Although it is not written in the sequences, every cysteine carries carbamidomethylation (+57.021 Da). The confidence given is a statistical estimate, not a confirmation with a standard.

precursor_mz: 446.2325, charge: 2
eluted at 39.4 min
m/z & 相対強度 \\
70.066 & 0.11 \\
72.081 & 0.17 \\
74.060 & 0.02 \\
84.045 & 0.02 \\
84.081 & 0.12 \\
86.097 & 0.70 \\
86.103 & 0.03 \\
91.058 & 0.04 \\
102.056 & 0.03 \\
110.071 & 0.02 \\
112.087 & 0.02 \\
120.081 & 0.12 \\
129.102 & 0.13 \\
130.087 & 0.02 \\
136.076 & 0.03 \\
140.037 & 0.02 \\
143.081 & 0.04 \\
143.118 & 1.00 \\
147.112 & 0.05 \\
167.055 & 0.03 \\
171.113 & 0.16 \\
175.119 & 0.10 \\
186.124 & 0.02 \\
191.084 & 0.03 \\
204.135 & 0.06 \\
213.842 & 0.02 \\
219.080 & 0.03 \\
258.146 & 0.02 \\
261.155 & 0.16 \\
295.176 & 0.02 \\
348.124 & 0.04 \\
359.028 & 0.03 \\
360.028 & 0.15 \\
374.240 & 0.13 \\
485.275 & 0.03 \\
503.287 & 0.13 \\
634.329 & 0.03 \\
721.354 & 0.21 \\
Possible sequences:
1) GLSMELGGK 0.99
Modifications: none | Molecular formula: C37H66N10O13S | Calculated monoisotopic mass: 890.4532 Da | Share of listed intensity explained: 76% | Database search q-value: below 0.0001 | Precursor neutral mass: 890.450 Da | Order not shown by the fragments: G1-L2
Ions assigned: 147.112 -> y1; 204.135 -> y2; 261.155 -> y3; 374.240 -> y4; 503.287 -> y5; 634.329 -> y6; 721.354 -> y7; 171.113 -> b2; 258.146 -> b3; 129.102 -> y1-H2O; 130.087 -> y1-NH3; 186.124 -> y2-H2O; 485.275 -> y5-H2O; 143.118 -> a2; 191.084 -> internal SM-CO; 219.080 -> internal SM; 348.124 -> internal SME; 84.045 -> imm E-H2O; 84.081 -> imm K-NH3; 86.097 -> imm L/I; 102.056 -> imm E

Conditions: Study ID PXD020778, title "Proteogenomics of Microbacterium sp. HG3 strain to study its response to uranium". The sample analysed here came from Microbacterium sp. Experimental condition: strain: HG3. The digestion used trypsin. The instrument in this experiment was Q Exactive HF.